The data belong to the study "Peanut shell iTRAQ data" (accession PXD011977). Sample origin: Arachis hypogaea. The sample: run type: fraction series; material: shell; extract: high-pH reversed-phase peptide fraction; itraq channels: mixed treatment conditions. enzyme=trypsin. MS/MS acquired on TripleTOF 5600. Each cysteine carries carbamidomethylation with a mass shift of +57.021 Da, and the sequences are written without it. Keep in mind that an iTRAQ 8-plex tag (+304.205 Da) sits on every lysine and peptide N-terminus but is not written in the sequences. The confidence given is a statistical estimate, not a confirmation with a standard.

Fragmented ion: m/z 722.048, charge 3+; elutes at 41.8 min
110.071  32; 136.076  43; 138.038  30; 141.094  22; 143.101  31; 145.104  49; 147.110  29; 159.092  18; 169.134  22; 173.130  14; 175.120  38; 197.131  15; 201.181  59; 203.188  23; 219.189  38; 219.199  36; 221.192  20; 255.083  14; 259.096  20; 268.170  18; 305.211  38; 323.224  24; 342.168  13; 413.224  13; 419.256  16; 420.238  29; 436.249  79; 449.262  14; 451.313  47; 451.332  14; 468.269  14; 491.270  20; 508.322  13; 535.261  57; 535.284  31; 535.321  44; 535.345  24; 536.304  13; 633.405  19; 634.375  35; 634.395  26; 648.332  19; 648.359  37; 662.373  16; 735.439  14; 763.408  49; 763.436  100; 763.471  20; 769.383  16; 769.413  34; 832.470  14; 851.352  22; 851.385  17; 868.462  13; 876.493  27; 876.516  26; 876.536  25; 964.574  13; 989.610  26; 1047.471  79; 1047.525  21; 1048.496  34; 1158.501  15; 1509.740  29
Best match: MVVELIQPVACEQGMR (confident, 99%)
Elemental formula: C85[13C]7H158N25[15N]O27S3
Cleavages seen: 9 of 15
Source protein: Elongation factor Tu (Ahy_B03g068713, A0A445AB33)
Protein's organism: Arachis hypogaea
Precursor neutral mass: 2163.122 Da
Residues whose order the peaks leave open: P8-V9, A10-M15
Peak identities: [(763.436, "b4"), (436.249, "b1"), (1047.471, "y9"), (535.321, "b2"), (305.211, "intact tag"), (175.120, "y1"), (634.395, "b3"), (989.610, "b6"), (876.516, "b5"), (851.352, "y7"), (1158.501, "y10-NH3"), (735.439, "a4")]